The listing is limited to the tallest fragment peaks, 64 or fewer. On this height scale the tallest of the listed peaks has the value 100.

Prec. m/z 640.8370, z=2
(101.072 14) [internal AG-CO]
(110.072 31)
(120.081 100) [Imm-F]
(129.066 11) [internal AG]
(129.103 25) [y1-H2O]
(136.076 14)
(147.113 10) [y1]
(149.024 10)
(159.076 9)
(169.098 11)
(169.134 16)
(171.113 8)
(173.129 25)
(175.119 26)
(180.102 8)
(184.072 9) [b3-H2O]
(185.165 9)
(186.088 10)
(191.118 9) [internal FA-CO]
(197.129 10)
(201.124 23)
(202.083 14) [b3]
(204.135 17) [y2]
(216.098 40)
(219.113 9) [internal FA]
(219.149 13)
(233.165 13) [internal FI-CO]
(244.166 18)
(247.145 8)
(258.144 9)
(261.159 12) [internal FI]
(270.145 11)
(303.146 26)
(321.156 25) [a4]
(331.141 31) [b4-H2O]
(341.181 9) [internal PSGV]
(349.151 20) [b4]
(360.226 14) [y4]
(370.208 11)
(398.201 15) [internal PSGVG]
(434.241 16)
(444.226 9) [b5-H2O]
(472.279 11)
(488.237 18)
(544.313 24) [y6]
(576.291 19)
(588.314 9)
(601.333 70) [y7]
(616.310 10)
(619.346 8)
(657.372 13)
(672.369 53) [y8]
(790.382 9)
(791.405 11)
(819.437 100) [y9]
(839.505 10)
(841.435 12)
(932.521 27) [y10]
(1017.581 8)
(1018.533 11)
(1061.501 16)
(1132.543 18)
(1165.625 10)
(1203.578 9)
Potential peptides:
1) GGSFIFAGPSGVGK (99%)
Chemical formula: C59H89N15O17
Calculated mass: 1279.6561 Da
Error: +2.6 ppm
Explained intensity: 53%
Backbone bonds with an ion: 9 of 13
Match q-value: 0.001
Protein: ATP-dependent Clp protease ATP-binding subunit ClpC1 (clpC4, A0ABY3Z1N9)
Order taken from the database: G1-S3, P9-S10, G11-V12

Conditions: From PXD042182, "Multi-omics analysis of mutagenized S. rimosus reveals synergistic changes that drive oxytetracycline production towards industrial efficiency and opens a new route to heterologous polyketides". Taxon: Streptomyces rimosus subsp. rimosus. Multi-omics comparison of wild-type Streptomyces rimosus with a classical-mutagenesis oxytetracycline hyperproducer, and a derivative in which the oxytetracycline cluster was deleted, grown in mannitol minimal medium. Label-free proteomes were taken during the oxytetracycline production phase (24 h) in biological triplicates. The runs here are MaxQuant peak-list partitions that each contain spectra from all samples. Enzymatic digestion was performed using trypsin. The spectra were recorded on Q Exactive HF. Charge deconvolution was applied to those fragments whose charge was readable.